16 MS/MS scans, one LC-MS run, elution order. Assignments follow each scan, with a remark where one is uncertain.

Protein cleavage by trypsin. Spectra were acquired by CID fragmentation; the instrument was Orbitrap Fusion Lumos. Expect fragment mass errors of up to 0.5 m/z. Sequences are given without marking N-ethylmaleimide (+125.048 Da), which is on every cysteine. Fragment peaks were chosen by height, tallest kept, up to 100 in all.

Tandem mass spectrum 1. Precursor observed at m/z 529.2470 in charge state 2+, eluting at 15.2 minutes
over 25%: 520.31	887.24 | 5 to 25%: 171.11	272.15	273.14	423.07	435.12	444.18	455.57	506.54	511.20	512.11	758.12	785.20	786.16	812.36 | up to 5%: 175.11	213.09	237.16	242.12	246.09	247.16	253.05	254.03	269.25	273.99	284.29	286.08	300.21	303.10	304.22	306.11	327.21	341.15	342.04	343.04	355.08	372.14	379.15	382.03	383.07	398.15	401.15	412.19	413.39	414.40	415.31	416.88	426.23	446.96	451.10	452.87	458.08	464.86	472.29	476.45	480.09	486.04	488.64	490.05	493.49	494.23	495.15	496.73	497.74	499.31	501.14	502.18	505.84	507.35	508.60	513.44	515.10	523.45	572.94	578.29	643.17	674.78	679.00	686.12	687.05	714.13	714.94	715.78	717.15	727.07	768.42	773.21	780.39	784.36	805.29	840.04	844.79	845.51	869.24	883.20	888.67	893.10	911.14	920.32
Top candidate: AVEDYTTMK, probability 0.95
Mods: none
Calculated monoisotopic mass: 1056.4798 Da
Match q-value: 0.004
Fragment annotation: 379.15 [y3], 480.09 [y4], 643.17 [y5], 758.12 [y6], 887.24 [y7], 444.18 [y7++], 171.11 [b2], 911.14 [b8], 869.24 [y7-H2O], 272.15 [a3], 520.31 [p-H2O++]

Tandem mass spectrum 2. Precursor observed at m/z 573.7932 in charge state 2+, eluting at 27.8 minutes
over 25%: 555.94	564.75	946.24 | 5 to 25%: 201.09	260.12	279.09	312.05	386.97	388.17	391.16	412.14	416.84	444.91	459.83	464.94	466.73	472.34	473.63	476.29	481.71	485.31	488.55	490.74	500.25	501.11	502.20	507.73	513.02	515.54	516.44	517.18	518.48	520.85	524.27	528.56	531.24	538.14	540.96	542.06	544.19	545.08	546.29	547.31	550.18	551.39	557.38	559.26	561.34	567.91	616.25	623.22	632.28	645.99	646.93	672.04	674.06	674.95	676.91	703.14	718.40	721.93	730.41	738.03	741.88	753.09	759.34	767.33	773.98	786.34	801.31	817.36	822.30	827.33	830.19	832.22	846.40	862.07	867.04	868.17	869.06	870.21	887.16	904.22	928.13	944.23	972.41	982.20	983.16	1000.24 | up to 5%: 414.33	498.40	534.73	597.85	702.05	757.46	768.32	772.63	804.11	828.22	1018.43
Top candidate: VTENWEQLK, probability 0.98
Mods: none
Calculated monoisotopic mass: 1145.5717 Da
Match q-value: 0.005
Fragment annotation: 260.12 [y2], 388.17 [y3], 517.18 [y4], 703.14 [y5], 817.36 [y6], 946.24 [y7], 473.63 [y7++], 524.27 [y8++], 887.16 [b7], 1000.24 [b8], 312.05 [b3-H2O], 870.21 [b7-NH3], 982.20 [b8-H2O], 564.75 [p-H2O++]

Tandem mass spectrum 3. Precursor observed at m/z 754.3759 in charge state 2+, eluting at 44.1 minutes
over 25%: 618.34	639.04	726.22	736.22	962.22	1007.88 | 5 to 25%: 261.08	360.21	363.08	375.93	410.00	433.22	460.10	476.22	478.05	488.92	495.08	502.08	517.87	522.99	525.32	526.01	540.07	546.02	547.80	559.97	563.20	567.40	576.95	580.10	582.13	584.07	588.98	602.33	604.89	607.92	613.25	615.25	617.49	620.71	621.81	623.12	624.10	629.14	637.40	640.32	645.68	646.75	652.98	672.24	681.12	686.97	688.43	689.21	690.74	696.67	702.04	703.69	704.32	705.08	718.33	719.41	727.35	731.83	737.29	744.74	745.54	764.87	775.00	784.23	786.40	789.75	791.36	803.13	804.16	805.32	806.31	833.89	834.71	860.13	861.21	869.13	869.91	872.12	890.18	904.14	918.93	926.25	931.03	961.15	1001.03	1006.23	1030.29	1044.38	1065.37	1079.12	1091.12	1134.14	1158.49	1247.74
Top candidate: SYVNLQNSIENAR, probability 0.90
Mods: none
Calculated monoisotopic mass: 1506.7427 Da
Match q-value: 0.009
Fragment annotation: 488.92 [y4], 602.33 [y5], 689.21 [y6], 803.13 [y7], 931.03 [y8], 1044.38 [y9], 1158.49 [y10], 629.14 [y11++], 576.95 [b5], 705.08 [b6], 584.07 [y5-H2O], 559.97 [b5-NH3]

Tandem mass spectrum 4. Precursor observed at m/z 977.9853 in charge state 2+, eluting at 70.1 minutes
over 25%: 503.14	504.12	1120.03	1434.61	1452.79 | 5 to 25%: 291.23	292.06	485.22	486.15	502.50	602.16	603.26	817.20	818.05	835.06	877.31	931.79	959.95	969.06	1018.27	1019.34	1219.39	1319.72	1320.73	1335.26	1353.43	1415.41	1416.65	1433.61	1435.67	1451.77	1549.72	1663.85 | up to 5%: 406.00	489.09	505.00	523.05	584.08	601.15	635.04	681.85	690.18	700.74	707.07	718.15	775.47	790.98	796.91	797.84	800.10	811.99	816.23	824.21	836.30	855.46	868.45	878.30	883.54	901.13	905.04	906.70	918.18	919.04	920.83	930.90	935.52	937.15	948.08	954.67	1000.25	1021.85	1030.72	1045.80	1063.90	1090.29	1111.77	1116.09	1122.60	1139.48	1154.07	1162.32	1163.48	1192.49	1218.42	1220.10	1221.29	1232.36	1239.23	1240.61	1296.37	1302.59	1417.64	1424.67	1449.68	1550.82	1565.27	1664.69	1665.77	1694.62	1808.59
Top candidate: not identified

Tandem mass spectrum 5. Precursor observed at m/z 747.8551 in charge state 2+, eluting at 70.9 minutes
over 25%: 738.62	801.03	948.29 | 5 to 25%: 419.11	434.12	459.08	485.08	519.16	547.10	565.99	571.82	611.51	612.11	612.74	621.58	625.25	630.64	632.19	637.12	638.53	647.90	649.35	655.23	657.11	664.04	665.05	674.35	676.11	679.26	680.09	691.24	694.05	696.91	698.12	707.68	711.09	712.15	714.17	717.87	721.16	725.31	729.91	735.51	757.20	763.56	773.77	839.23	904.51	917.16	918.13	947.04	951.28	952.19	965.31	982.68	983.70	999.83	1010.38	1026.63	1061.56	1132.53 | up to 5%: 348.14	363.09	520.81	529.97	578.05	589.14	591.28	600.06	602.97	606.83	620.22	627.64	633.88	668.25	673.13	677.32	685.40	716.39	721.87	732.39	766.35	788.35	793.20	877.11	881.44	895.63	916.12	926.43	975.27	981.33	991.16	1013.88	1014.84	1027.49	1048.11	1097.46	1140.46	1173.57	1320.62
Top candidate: YAQAIFSNDYFR, probability 0.99
Mods: none
Calculated monoisotopic mass: 1493.6939 Da
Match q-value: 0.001
Fragment annotation: 485.08 [y3], 600.06 [y4], 714.17 [y5], 801.03 [y6], 948.29 [y7], 1061.56 [y8], 1132.53 [y9], 630.64 [y10++], 363.09 [b3], 434.12 [b4], 547.10 [b5], 694.05 [b6], 1010.38 [b9], 519.16 [a5], 738.62 [p-H2O++]

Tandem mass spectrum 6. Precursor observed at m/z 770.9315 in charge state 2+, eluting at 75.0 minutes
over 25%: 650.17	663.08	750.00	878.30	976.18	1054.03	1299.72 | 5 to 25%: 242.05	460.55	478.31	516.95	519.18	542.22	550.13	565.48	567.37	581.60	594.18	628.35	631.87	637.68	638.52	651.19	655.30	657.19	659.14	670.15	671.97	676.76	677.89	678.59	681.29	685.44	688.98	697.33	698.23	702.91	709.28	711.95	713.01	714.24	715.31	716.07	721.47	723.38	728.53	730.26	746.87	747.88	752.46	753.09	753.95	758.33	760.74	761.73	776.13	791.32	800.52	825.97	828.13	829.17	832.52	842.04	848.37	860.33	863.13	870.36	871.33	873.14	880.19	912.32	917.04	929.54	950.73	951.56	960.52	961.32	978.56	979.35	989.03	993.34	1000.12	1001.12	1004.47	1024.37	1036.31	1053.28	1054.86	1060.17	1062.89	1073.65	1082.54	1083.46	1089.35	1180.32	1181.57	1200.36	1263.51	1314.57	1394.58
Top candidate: LQPIILLSGSNEEK, probability 0.98
Mods: none
Calculated monoisotopic mass: 1539.8508 Da
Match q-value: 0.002
Fragment annotation: 519.18 [y4], 663.08 [y6], 750.00 [y7], 863.13 [y8], 976.18 [y9], 1089.35 [y10], 1299.72 [y12], 650.17 [y12++], 242.05 [b2], 791.32 [b7], 878.30 [b8], 1394.58 [b13], 860.33 [b8-H2O], 1004.47 [b10-H2O], 761.73 [p-H2O++]

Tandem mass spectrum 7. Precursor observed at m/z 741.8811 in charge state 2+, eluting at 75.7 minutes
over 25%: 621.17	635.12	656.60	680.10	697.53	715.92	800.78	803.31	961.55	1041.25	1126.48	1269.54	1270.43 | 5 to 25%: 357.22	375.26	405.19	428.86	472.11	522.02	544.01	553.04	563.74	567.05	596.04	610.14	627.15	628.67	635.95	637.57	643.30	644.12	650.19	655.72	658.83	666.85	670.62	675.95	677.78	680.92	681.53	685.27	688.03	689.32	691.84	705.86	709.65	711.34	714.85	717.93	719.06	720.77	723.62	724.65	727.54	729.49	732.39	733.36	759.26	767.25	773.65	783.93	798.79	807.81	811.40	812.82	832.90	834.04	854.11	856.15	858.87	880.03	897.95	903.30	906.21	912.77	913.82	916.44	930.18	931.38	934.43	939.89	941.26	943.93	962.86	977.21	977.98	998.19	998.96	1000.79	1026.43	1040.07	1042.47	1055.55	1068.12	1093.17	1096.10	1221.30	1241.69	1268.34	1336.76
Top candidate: AAVDPLLSYYTNR, probability 0.75
Fragment annotation: 553.04 [y4], 715.92 [y5], 803.31 [y6], 916.44 [y7], 1126.48 [y9], 1241.69 [y10], 357.22 [b4], 567.05 [b6], 680.10 [b7], 767.25 [b8], 680.92 [b7 M+1]

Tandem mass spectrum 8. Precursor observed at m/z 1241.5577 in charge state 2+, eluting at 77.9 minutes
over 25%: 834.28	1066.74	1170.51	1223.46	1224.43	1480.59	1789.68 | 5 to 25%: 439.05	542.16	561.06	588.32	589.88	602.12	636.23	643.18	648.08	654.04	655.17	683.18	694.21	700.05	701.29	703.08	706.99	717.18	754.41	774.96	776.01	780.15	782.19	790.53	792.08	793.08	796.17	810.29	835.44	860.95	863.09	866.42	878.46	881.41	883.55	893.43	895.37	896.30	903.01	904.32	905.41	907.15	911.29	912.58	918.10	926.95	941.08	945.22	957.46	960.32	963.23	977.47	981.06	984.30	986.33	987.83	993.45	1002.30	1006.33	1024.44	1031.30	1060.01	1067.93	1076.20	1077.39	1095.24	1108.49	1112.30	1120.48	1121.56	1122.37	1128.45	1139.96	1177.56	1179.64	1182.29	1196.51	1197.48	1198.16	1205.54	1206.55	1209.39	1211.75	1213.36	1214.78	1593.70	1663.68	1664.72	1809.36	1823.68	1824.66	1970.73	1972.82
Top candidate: unassigned

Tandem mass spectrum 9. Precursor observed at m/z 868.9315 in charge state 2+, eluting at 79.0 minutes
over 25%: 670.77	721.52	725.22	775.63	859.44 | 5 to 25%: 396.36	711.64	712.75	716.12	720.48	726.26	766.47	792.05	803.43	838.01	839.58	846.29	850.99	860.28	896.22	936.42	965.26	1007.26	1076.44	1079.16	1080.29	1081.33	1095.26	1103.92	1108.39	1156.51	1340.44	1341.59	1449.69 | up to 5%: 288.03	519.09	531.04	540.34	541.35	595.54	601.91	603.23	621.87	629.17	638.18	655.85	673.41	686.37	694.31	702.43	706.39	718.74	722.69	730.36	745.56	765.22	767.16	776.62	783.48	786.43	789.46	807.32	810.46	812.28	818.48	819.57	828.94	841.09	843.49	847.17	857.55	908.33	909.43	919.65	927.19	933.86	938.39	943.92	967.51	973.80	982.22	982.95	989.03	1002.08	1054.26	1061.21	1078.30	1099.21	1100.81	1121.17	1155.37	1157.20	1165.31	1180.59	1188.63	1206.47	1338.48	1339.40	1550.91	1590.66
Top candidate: no confident match

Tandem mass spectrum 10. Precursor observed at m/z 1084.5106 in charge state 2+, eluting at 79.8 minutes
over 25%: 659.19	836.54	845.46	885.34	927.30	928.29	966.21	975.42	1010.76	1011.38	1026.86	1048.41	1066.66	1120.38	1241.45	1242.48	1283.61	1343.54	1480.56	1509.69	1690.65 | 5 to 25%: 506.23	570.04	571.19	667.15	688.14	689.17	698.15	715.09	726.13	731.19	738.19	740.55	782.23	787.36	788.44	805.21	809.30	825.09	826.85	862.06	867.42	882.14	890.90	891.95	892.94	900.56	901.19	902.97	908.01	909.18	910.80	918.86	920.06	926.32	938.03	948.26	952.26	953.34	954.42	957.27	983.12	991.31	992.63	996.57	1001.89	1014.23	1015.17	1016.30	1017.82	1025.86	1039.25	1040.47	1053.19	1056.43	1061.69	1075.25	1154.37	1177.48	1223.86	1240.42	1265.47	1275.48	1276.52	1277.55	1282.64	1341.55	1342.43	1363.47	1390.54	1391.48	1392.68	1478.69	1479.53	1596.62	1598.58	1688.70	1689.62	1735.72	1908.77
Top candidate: KVTVETFGEEYPEPETLAE, probability 0.90
Mods: none
Calculated monoisotopic mass: 2167.0209 Da
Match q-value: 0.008
Fragment annotation: 659.19 [y6], 885.34 [y8], 1048.41 [y9], 1177.48 [y10], 1363.47 [y12], 805.21 [b7], 991.31 [b9], 1120.38 [b10], 1283.61 [b11], 1509.69 [b13], 1735.72 [b15], 867.42 [y8-H2O], 787.36 [b7-H2O], 845.46 [b8-NH3], 1265.47 [b11-H2O], 788.44 [y7 or b7-NH3]

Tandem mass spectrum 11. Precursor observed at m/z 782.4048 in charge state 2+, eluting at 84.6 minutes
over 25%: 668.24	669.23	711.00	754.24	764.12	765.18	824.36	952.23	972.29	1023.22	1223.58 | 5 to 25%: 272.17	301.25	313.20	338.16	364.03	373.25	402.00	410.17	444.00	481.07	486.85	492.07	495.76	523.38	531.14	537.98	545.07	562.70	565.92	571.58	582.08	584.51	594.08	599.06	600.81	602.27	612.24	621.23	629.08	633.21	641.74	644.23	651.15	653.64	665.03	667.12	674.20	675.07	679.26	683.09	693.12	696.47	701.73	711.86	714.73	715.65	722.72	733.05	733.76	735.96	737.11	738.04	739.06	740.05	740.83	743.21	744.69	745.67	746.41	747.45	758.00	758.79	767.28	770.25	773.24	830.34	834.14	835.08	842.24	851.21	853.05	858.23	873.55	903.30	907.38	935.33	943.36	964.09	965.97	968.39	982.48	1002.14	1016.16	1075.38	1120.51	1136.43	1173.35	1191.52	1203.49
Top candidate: IGGLSLAQIEDEYR, probability 0.99
Mods: none
Calculated monoisotopic mass: 1562.7940 Da
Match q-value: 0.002
Fragment annotation: 338.16 [y2], 582.08 [y4], 711.00 [y5], 824.36 [y6], 952.23 [y7], 1023.22 [y8], 1136.43 [y9], 1223.58 [y10], 612.24 [b7], 982.48 [b10], 693.12 [y5-H2O], 410.17 [b5-H2O], 523.38 [b6-H2O], 594.08 [b7-H2O], 773.24 [p-H2O++], 711.86 [y5 M+1]

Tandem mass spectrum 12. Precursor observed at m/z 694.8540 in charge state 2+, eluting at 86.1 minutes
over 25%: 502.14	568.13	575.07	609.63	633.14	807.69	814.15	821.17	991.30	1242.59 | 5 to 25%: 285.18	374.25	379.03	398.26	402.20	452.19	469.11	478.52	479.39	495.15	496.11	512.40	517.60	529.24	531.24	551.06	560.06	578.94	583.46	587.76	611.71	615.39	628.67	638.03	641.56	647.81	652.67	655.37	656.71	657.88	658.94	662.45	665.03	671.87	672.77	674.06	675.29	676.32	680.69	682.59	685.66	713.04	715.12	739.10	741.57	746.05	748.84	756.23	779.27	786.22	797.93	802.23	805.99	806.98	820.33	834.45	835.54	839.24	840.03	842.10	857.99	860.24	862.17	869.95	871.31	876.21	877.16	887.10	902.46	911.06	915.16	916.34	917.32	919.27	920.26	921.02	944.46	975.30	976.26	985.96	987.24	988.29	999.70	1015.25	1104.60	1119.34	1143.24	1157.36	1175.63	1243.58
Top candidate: GLVQAVFVGCDR, probability 0.90
Mods: only the fixed ones
Calculated monoisotopic mass: 1387.6918 Da
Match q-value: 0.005
Fragment annotation: 575.07 [y4], 674.06 [y5], 821.17 [y6], 920.26 [y7], 991.30 [y8], 1119.34 [y9], 560.06 [y9++], 609.63 [y10++], 469.11 [b5], 568.13 [b6], 814.15 [b8], 871.31 [b9], 551.06 [b6-NH3 or y9-H2O++], 685.66 [p-H2O++]

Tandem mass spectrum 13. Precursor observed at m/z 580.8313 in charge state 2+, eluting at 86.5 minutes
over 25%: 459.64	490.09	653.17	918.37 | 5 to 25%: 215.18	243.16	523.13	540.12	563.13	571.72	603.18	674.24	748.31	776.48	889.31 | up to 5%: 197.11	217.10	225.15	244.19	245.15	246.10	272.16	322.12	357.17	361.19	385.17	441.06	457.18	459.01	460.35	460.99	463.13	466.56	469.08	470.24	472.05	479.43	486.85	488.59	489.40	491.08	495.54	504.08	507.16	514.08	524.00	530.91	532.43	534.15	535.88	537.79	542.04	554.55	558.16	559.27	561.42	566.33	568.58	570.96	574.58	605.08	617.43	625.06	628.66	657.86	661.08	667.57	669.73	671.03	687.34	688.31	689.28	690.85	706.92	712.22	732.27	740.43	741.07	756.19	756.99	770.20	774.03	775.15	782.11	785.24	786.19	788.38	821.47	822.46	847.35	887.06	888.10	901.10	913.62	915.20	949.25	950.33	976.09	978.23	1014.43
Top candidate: ELPFAIETLK, probability 0.98
Mods: none
Calculated monoisotopic mass: 1159.6489 Da
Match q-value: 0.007
Fragment annotation: 361.19 [y3], 490.09 [y4], 603.18 [y5], 674.24 [y6], 821.47 [y7], 918.37 [y8], 459.64 [y8++], 558.16 [b5], 472.05 [y4-H2O], 469.08 [b4-H2O], 540.12 [b5-H2O], 653.17 [b6-H2O], 571.72 [p-H2O++], 470.24 [b4-H2O M+1], 491.08 [y4 M+1], 559.27 [b5 M+1], 822.46 [y7 M+1]

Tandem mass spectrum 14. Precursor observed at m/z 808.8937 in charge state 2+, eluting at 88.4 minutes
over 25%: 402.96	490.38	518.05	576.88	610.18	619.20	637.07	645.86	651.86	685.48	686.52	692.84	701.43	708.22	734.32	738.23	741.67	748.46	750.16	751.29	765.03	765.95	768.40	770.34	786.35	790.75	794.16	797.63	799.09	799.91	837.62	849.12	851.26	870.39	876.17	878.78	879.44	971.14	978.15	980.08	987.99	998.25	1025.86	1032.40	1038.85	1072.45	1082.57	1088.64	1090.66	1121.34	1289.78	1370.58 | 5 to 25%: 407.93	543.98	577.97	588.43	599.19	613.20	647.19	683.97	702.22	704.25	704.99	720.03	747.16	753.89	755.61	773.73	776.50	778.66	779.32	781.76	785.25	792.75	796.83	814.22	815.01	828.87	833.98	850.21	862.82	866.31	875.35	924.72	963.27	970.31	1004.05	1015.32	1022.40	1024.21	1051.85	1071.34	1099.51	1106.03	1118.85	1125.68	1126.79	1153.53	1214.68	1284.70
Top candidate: FVYDNEVIFDVEK, probability 0.45
Fragment annotation: 637.07 [y5], 750.16 [y6], 849.12 [y7], 978.15 [y8], 1370.58 [y11], 980.08 [b8], 963.27 [b8-NH3], 799.91 [p-H2O++], 850.21 [y7 M+1]

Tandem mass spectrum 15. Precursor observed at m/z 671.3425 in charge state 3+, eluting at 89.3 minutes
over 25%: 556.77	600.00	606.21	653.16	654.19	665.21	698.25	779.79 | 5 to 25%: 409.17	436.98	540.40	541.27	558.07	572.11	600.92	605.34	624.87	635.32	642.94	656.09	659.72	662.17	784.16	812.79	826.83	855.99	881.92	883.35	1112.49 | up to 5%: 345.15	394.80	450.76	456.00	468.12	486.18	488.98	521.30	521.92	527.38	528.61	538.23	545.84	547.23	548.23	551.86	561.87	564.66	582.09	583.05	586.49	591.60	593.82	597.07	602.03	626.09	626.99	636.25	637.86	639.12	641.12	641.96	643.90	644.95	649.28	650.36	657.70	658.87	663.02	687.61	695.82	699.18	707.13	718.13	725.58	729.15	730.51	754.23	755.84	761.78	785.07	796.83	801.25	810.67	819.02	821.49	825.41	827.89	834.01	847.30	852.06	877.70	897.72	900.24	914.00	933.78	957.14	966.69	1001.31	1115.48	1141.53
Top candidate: QPDIYAIVPDDFHGVTPK, probability 0.75
Fragment annotation: 345.15 [y3], 606.21 [y11++], 698.25 [y13++], 779.79 [y14++], 558.07 [y15+++], 605.34 [b11-H2O++], 556.77 [y10++ or b10++], 1112.49 [y10 or b10], 665.21 [p-H2O+++]

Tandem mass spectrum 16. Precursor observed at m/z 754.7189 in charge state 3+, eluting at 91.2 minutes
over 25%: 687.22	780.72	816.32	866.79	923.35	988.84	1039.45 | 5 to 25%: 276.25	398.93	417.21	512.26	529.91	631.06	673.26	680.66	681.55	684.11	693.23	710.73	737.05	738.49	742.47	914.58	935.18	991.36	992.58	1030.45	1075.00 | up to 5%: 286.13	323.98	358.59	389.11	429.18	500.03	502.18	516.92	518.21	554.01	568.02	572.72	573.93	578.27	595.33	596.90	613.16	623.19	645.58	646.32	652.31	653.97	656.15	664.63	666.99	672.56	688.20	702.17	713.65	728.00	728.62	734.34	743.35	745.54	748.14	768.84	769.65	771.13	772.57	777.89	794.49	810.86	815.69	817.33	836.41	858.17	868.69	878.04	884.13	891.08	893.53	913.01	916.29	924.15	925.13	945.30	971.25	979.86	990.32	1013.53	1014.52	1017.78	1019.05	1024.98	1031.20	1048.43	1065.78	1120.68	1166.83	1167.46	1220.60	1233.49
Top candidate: IATMLTASIDTNNFLTEAHAK, probability 0.99
Mods: none
Calculated monoisotopic mass: 2261.1362 Da
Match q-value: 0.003
Fragment annotation: 656.15 [y6], 916.29 [y8], 623.19 [y11++], 680.66 [y12++], 737.05 [y13++], 780.72 [y14++], 816.32 [y15++], 866.79 [y16++], 923.35 [y17++], 988.84 [y18++], 1039.45 [y19++], 693.23 [y19+++], 1075.00 [y20++], 631.06 [b6], 702.17 [b7], 512.26 [b5-H2O], 613.16 [b6-H2O], 684.11 [b7-H2O]